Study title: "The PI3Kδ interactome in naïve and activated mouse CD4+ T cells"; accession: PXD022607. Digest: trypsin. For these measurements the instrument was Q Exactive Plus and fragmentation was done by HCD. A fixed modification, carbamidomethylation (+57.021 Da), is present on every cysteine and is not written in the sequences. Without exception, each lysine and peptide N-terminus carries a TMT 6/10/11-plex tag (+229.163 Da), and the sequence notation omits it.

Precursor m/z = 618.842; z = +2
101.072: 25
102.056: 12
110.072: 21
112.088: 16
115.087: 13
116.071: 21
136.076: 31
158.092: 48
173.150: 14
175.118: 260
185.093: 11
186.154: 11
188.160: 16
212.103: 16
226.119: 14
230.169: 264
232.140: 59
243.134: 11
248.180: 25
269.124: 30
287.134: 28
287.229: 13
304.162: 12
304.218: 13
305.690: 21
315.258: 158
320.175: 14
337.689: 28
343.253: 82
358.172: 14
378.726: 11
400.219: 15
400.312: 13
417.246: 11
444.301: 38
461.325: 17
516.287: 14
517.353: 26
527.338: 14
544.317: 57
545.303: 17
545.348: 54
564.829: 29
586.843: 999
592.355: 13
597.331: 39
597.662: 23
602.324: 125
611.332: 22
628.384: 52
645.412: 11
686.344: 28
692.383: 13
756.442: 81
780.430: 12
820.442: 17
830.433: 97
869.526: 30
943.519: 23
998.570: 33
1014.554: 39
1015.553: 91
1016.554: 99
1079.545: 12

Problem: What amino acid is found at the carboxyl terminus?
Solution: Arginine, written R.

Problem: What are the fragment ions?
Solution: 175.12 -> y1, 304.16 -> y2, 417.25 -> y3, 545.30 -> y4, 343.25 -> b1, 444.30 -> b2, 545.35 -> b3, 692.38 -> b4, 820.44 -> b5, 158.09 -> y1-17, 287.13 -> y2-17, 400.22 -> y3-17, 830.43 -> y7-64, 527.34 -> b3-18, 628.38 -> b4-64, 756.44 -> b5-64, 869.53 -> b6-64, 998.57 -> b7-64, 315.26 -> a1, 517.35 -> a3, 586.84 -> parent-64^2, 101.07 -> Imm-Q, 102.06 -> Imm-E, 112.09 -> Imm-R-17, 230.17 -> tag ion

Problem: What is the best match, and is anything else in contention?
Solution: {"ITTM(ox)QLER": "confident"}

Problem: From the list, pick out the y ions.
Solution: y1, y2, y3 and y4.

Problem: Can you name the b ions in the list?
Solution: b1, b2, b3, b4 and b5.